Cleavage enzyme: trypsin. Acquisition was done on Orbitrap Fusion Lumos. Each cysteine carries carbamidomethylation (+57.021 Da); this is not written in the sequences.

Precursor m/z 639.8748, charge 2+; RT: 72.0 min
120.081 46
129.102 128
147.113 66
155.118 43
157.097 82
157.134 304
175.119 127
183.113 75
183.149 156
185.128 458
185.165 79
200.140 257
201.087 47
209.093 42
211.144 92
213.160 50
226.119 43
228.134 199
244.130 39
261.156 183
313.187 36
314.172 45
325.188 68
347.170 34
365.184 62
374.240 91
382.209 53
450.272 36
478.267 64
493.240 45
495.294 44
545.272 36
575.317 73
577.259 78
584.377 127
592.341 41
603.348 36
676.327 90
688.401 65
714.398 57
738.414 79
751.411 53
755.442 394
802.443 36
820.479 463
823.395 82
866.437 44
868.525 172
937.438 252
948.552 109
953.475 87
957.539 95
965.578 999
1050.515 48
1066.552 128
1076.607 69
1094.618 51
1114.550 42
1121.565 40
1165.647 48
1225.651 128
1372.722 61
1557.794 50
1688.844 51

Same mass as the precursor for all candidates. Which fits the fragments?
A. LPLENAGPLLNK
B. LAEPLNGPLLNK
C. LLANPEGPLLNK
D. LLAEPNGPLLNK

The answer is B.

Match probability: 0.99
Fragment ions: y1-H2O = 129.10, y1 = 147.11, a2 = 157.13, internal PL-CO = 183.15, b2 = 185.13, internal LN-CO = 200.14, internal AE = 201.09, internal PL = 211.14, internal LN = 228.13, y2-NH3 = 244.13, y2 = 261.16, b3 = 314.17, internal PLN = 325.19, y3 = 374.24, internal PLNG = 382.21, y5 = 584.38, internal PLNGPL = 592.34, y7-NH3 = 738.41, y7 = 755.44, y8 = 868.53, y9-NH3 = 948.55, y9 = 965.58, y10-H2O = 1076.61, y10 = 1094.62, y11 = 1165.65
Another precursor seems to contribute: LVLSDGVVYASR [z=2] - y1 = 175.12, b2 = 213.16, y7 = 751.41, y8 = 866.44, y9 = 953.48, y10 = 1066.55